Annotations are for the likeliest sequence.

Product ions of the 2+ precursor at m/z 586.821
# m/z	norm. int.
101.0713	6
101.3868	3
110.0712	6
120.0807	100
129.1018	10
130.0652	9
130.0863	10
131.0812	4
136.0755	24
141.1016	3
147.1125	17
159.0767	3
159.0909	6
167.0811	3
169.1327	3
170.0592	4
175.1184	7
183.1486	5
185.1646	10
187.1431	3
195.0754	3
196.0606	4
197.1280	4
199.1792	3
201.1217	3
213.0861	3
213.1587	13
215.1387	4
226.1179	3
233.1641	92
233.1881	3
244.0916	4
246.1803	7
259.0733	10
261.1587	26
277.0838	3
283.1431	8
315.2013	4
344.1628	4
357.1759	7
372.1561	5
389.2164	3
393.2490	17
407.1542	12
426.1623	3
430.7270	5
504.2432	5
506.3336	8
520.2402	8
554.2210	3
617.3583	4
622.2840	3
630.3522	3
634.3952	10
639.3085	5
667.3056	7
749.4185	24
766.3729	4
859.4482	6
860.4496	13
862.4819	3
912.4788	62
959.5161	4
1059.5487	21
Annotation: 147.1125 -> y1; 246.1803 -> y2; 393.2490 -> y3; 506.3336 -> y4; 634.3952 -> y5; 749.4185 -> y6; 912.4788 -> y7; 1059.5487 -> y8; 261.1587 -> b2; 667.3056 -> b5; 129.1018 -> y1-H2O; 130.0863 -> y1-NH3; 617.3583 -> y5-NH3; 233.1641 -> a2; 639.3085 -> a5; 244.0916 -> internal-DQ; 357.1759 -> internal-DQL; 389.2164 -> internal-QLF; 407.1542 -> internal-YDQ; 426.1623 -> internal-FYD; 504.2432 -> internal-DQLF; 520.2402 -> internal-YDQL; 554.2210 -> internal-FYDQ; 101.0713 -> imm(Q); 120.0807 -> imm(F); 136.0755 -> imm(Y)
Peptide call: LFYDQLFVK, firm, 99%
Modified residues: none | Bonds covered: 8 of 8 | Source protein: Phytanoyl-CoA dioxygenase (Mp_4g13930, A0AAF6B9P2) | Measured neutral mass: 1171.627 Da | Order not shown by the fragments: none

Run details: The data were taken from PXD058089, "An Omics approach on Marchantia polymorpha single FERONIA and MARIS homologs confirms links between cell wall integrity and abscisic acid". Source species: Marchantia polymorpha. Conditions of this sample: run type: fraction series; material: thallus with rhizoids; pooled conditions: Tak-1, Tak-2, Mpfer-1, Mpmri-1; extract: strong cation exchange fractionation; fraction: SCX fraction 8. Proteins were proteolysed with trypsin. Which instrument and fragmentation? Q Exactive Plus and HCD.